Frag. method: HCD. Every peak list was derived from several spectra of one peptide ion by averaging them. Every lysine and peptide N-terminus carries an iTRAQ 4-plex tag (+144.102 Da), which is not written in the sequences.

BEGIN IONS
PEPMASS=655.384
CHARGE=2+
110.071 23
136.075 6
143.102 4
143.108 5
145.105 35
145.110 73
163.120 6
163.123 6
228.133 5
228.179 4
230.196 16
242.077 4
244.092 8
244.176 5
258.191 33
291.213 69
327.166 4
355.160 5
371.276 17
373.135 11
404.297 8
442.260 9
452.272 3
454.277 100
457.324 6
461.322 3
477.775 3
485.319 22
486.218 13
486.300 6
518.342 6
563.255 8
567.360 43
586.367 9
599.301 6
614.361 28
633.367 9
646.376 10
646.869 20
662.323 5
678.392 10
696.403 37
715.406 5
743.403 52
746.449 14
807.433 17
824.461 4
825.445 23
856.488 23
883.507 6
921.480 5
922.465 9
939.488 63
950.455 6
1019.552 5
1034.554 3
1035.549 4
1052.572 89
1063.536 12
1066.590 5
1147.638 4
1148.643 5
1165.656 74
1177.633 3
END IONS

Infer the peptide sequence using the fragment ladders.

Precursor m/z = 655.384, charge = 2+, neutral mass = 1308.753 Da.

y ladder as read from the C-terminus, with water plus a proton (19.018) as the base:
y1 291.213: +272.195 = K(+144.10)
y2 454.277: +163.064 = Y
y3 567.360: +113.083 = L/I
y4 696.403: +129.043 = E
y5 825.445: +129.042 = E
y6 939.488: +114.043 = N
y7 1052.572: +113.084 = L/I
MH+ minus the last y ion: 257.19 = L/I with the terminal +144.10

b series, N-terminal end first, starting from the mass of a proton (1.007):
b1 258.191: +257.184 = L/I with the terminal +144.10
b2 371.276: +113.085 = L/I
b3 485.319: +114.043 = N
b4 614.361: +129.042 = E
b5 743.403: +129.042 = E
b6 856.488: +113.085 = L/I
b7 1019.552: +163.064 = Y
The gap from the last b ion to the whole peptide (MH+, less water) is 272.20, which corresponds to K(+144.10)

Record: peptide ILNEEIYK, matched; mass 1308.753 Da, calculated. The mass differences alone cannot distinguish L from I.

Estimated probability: 0.99
Fragment ions:
* 136.075 = immonium Y
* 145.110 = cleaved tag
* 228.133 = LN internal
* 230.196 = a1
* 244.092 = NE internal
* 258.191 = b1
* 291.213 = y1
* 371.276 = b2
* 373.135 = NEE internal
* 454.277 = y2
* 457.324 = a3
* 485.319 = b3
* 486.218 = LNEE internal
* 567.360 = y3
* 586.367 = a4
* 614.361 = b4
* 646.376 = parent-H2O²⁺
* 646.869 = parent-NH3²⁺
* 678.392 = y4-H2O
* 696.403 = y4
* 715.406 = a5
* 743.403 = b5
* 807.433 = y5-H2O
* 825.445 = y5
* 856.488 = b6
* 921.480 = y6-H2O
* 922.465 = y6-NH3
* 939.488 = y6
* 1019.552 = b7
* 1034.554 = y7-H2O
* 1035.549 = y7-NH3
* 1052.572 = y7